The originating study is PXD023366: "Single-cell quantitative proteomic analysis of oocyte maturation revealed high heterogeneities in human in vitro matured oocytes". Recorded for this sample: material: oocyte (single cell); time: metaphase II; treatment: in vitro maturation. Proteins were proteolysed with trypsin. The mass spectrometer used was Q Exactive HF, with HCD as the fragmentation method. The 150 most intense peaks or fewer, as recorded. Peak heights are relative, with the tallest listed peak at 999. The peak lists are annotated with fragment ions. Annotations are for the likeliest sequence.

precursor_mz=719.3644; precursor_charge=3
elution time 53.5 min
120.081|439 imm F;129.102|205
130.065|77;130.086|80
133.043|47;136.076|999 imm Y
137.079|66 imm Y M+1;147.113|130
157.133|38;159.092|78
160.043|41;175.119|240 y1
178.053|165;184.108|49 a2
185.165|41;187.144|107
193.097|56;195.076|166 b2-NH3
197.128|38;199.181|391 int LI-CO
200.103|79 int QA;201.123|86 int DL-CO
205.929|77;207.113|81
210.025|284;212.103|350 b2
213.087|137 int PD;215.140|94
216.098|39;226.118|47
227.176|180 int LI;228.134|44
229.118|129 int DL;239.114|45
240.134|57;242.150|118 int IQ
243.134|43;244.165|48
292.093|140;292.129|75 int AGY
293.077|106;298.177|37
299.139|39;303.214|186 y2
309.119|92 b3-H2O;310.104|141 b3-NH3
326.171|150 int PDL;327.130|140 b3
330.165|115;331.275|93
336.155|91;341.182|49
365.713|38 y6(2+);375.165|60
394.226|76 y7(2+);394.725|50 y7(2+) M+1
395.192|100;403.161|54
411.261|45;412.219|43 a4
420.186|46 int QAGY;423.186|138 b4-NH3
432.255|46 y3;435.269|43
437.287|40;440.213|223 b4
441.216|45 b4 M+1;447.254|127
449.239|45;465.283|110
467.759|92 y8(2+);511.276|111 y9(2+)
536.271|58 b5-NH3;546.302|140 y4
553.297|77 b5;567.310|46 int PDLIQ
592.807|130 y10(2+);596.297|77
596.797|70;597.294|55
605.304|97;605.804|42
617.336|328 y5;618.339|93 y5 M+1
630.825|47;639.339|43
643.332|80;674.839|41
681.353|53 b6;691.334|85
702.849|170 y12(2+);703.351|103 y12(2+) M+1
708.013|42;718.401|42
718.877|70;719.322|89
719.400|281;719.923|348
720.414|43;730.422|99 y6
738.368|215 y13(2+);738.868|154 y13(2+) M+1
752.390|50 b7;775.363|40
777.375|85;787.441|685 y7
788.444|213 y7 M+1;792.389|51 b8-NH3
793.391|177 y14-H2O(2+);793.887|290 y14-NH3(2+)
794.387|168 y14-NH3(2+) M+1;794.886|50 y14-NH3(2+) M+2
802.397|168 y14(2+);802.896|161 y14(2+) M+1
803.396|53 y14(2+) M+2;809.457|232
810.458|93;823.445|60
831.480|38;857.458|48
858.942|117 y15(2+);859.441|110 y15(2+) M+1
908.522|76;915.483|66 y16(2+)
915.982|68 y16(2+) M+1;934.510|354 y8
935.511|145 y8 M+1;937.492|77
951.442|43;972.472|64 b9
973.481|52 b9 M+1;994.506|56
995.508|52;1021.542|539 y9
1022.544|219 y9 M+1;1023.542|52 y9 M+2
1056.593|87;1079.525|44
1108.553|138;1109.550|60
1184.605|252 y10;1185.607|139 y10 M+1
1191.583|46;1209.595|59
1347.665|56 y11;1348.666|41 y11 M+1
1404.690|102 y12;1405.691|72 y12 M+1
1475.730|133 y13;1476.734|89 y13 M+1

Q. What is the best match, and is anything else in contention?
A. NPDLIQAGYYSFGLANEKR [confident, 99%]

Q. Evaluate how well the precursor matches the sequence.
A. The theoretical value, m/z 719.3639, yields a relative error of +0.7 ppm.

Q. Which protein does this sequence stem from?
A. NACHT, LRR and PYD domains-containing protein 2 (NLRP2, Q9NX02), residues 547 to 565.

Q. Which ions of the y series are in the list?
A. y1, y2, y3, y4, y5, y6, y7, y8, y9, y10, y11, y12, y13, y14, y15 and y16.